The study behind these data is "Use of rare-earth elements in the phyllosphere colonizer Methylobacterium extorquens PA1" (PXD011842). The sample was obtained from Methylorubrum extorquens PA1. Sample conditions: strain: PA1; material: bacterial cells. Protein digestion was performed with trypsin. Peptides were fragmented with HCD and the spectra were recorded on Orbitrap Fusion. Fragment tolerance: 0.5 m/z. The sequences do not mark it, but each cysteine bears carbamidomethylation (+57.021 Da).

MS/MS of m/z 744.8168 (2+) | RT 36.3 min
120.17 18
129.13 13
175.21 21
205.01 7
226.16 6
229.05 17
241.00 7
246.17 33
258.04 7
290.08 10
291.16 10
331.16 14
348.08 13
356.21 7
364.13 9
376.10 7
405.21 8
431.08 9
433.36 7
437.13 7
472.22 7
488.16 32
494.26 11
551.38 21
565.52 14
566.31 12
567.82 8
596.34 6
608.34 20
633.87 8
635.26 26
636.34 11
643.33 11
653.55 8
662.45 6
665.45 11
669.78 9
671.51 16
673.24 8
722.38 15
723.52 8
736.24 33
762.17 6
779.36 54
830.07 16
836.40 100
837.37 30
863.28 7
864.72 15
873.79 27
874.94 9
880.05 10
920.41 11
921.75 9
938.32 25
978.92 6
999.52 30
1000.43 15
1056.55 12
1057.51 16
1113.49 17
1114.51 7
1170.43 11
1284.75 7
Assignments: y1 +R at 175.21; y2 +D at 290.08; y3 +F at 437.13; y4 +G at 494.26; y5 +G at 551.38; y6 +G at 608.34; y7 +G at 665.45; y8 +G at 722.38; y9 +G at 779.36; y10 +G at 836.40; y11 +Y at 999.52; y12 +G at 1056.55; y13 +G at 1113.49; y14 +G at 1170.43; y16 +GG at 1284.75; y17 2+ +G at 671.51; b2 +FG at 205.01; b5 +GGG at 376.10; b6 +G at 433.36; b13 at 938.32; y16-H2O 2+ at 633.87; y17-H2O 2+ at 662.45; b7-H2O at 472.22; b8-H2O at 635.26; b12-H2O at 863.28; b13-H2O at 920.41; a4 at 291.16; a6 at 405.21; prec-H2O 2+ at 736.24; b8-H2O M+1 at 636.34; y8 M+1 at 723.52; y10 M+1 at 837.37; y11 M+1 at 1000.43; y13 M+1 at 1114.51
Interpretation: FGGGGGGYGGGGGGGFDR
Estimated probability: 99%
Close rivals: none
PTMs: none
Formula: C63H85N21O22
Calculated monoisotopic mass: 1487.6178 Da
Precursor mass error: +0.8 ppm
Matched intensity: 61%
Measured neutral mass: 1487.619 Da
Order taken from the database: none